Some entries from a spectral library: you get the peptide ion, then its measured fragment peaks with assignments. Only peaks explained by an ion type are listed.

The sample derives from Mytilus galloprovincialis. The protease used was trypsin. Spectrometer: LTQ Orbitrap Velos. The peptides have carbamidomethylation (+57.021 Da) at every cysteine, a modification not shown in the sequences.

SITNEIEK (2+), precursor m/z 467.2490
(129.102, 4.8) = y1-18
(130.086, 2.4) = y1-17
(147.113, 4.8) = y1
(173.129, 100.0) = a2
(187.144, 2.0) = int. IT-28
(188.103, 2.0) = int. TN-28
(197.129, 2.9) = int. IT-18
(198.088, 3.0) = int. TN-18
(201.124, 14.2) = b2
(215.139, 4.2) = int. IT
(216.098, 19.4) = int. TN
(225.123, 1.1) = int. EI-18
(226.082, 3.9) = int. NE-18
(243.134, 1.5) = int. EI
(244.093, 5.0) = int. NE
(258.145, 9.0) = y2-18
(276.155, 8.5) = y2
(302.172, 1.0) = b3
(327.130, 1.6) = int. TNE-18
(345.141, 19.0) = int. TNE
(357.177, 1.6) = int. NEI
(389.240, 6.2) = y3
(500.273, 1.3) = y4-18
(518.282, 3.7) = y4
(632.326, 7.0) = y5
(715.363, 1.8) = y6-18
(716.351, 1.7) = y6-17
(733.374, 60.2) = y6
Estimated probability: 99%

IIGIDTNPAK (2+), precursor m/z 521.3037
(129.103, 5.7) = y1-18
(130.087, 2.7) = y1-17
(141.103, 3.7) = int. PA-28
(143.118, 9.3) = int. IG-28
(147.113, 10.4) = y1
(169.098, 4.6) = int. PA
(171.113, 6.9) = int. IG
(189.088, 2.3) = int. DT-28
(199.073, 4.0) = int. DT-18
(199.181, 97.9) = a2
(200.140, 6.2) = y2-18
(201.123, 1.8) = y2-17
(212.104, 2.5) = int. NP
(216.099, 3.5) = int. TN
(217.083, 4.8) = int. DT
(218.151, 9.3) = y2
(227.176, 19.3) = b2
(229.118, 2.2) = int. ID
(284.198, 9.7) = b3
(286.140, 4.0) = int. GID
(297.193, 4.0) = y3-18
(313.116, 2.6) = int. DTN-18
(315.204, 52.6) = y3
(331.125, 2.4) = int. DTN
(387.190, 3.0) = int. GIDT
(412.221, 5.4) = y4-17
(429.247, 7.1) = y4
(530.295, 14.9) = y5
(645.322, 18.8) = y6
(758.405, 6.0) = y7
(797.424, 2.1) = y8-18
(815.427, 100.0) = y8
(928.512, 11.5) = y9
Estimated probability: 99%